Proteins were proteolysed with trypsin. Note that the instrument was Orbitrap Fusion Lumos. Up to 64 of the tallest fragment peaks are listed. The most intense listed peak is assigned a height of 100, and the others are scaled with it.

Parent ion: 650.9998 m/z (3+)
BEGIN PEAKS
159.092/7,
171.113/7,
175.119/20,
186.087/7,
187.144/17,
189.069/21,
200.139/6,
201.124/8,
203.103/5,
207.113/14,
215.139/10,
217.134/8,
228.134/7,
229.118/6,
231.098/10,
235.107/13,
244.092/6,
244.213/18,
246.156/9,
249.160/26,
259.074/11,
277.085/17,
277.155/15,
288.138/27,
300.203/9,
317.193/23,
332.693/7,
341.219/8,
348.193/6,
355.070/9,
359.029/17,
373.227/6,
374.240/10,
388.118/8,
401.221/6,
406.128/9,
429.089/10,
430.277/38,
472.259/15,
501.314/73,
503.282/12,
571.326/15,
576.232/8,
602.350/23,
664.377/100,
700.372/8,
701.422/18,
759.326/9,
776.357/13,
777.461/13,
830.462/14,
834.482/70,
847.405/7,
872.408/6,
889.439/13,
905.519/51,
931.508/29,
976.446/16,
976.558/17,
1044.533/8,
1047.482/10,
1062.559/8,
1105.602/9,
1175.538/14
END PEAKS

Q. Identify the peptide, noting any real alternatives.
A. IYANAENLMTEVVENIK 99%

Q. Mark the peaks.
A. y8 at 931.508; a2 at 249.160; y5 at 602.350; y6 at 701.422; b2 at 277.155; y7 at 830.462; b8 at 889.439; b7 at 776.357; y4 at 503.282; y3 at 374.240; b7-NH3 at 759.326; y9-H2O at 1044.533; y9 at 1062.559; b3 at 348.193; b8-NH3 at 872.408